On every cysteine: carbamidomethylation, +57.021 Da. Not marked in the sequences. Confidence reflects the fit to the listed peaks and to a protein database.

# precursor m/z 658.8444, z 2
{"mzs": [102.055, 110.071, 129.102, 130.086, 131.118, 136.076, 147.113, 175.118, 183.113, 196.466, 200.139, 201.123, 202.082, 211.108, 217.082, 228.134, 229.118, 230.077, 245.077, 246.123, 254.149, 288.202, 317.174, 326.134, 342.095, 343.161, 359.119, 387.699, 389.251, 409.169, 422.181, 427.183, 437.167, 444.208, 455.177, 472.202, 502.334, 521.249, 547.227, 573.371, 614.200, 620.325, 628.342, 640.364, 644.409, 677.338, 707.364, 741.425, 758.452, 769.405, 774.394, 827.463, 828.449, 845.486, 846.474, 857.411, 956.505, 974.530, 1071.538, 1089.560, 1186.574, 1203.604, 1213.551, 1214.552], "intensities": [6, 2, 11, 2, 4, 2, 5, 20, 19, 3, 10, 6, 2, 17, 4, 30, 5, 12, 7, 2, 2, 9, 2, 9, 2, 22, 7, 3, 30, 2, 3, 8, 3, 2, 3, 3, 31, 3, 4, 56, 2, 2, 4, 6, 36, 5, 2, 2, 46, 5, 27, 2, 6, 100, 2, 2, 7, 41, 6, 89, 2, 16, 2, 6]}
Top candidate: LNDESNAALTIR [99%]
Formula: C54H93N17O21; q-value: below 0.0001; Protein match: GPI transamidase component PIG-S (SMACR_07433, A0A8S8ZIJ8); Protein positions: 160-171; Taxon: Sordaria macrospora; Residues whose order the peaks leave open: none
Ions assigned: 175.118 = y1, 288.202 = y2, 389.251 = y3, 502.334 = y4, 573.371 = y5, 644.409 = y6, 758.452 = y7, 845.486 = y8, 974.530 = y9, 1089.560 = y10, 1203.604 = y11, 228.134 = b2, 343.161 = b3, 472.202 = b4, 741.425 = y7-NH3, 827.463 = y8-H2O, 828.449 = y8-NH3, 956.505 = y9-H2O, 1071.538 = y10-H2O, 1186.574 = y11-NH3, 211.108 = b2-NH3, 326.134 = b3-NH3, 455.177 = b4-NH3, 200.139 = a2, 444.208 = a4, 202.082 = internal SN, 217.082 = internal ES, 230.077 = internal ND, 245.077 = internal DE, 359.119 = internal NDE, 102.055 = imm(E)

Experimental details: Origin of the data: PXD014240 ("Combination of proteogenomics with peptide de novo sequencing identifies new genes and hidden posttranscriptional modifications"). This one is from Sordaria macrospora. Experimental condition: strain: R19027 (wild type); genotype: wild type; genome: PRJNA391581; material: mycelium; time: 7 days; medium: BMM liquid medium; method: trypsin digestion, pH 8. The digestion used trypsin.